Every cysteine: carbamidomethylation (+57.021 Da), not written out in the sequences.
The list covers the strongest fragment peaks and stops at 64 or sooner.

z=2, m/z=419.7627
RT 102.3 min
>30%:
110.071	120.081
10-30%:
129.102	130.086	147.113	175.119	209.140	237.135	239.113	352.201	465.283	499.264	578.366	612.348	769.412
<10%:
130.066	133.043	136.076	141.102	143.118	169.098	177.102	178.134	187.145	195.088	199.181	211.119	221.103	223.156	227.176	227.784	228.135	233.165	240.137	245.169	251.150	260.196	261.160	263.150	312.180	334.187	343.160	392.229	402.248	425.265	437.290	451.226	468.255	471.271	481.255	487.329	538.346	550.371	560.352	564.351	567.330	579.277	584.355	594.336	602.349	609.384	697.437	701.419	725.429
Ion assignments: imm(H) (110.071) | imm(F) (120.081) | a2 (199.181) | b2 (227.176) | y3-H2O (334.187) | y3 (352.201) | y4 (465.283) | b4 (487.329) | y5 (612.348) | y6 (725.429)
Leading candidate: LIFLHPV (confidence 65%) or LLSQHLK (confidence 5%)
The fragments do not clearly separate these candidates.

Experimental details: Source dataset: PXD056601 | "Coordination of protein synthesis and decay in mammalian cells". Sample: Mus musculus. The proteins underwent trypsin digestion. For these measurements the instrument was Orbitrap Exploris 480 and fragmentation was done by HCD.